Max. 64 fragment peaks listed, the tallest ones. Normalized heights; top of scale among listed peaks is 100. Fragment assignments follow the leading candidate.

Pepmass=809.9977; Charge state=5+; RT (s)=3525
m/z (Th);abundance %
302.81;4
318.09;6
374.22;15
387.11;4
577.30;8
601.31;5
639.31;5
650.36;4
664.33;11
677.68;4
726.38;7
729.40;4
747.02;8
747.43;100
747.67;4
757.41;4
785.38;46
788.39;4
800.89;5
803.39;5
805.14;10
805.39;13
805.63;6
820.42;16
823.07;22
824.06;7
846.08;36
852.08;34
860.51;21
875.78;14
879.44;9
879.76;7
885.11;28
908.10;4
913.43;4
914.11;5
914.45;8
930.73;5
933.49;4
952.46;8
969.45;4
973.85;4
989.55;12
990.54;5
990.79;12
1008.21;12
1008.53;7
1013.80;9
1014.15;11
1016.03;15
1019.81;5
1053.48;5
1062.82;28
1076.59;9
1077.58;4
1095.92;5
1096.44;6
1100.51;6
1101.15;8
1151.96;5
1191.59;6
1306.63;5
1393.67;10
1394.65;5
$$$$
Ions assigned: y6 650.36 | y7 747.43 | y7++ 374.22 | y8 860.51 | y9 989.55 | y10 1076.59 | y11 1191.59 | y12 1306.63 | y13 1393.67 | b7 757.41 | b16++ 933.49 | b19+++ 747.02 | b20+++ 785.38 | b21+++ 823.07 | b22+++ 852.08 | b23+++ 885.11 | b24+++ 914.11 | b25+++ 952.46 | b26+++ 990.79 | b27+++ 1019.81 | b28+++ 1062.82 | b29+++ 1100.51 | y7-H2O 729.40 | SDD internal 318.09
Proposed peptide: RTGTIVEERVNRPGWNEEDDISVSDDSELPTSTTLK (prob. 0.90)
Chemical formula: C169H273N49O66
Theoretical neutral mass: 4044.9512 Da
Mass error: +0.2 ppm
Explained intensity: 57%
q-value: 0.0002
Protein: Myotubularin-related protein 13 (Sbf2, E9PXF8)
Protein positions: 1062-1097
Protein's organism: Mus musculus
Residues whose order the peaks leave open: R1-E7, E8-N16, E17-D19, T31-K36

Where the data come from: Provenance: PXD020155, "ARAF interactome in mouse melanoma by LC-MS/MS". The sample analysed here came from Mus musculus. Conditions of this sample: strain: NRAS-mutated mouse melanoma cells; material: cultured melanoma cells; medium: HAM F-12 with 10% fetal bovine serum; extract: anti-ARAF immunoprecipitation, on-bead tryptic digest. enzyme=trypsin. The instrument was Q Exactive HF-X, and the fragmentation method was HCD.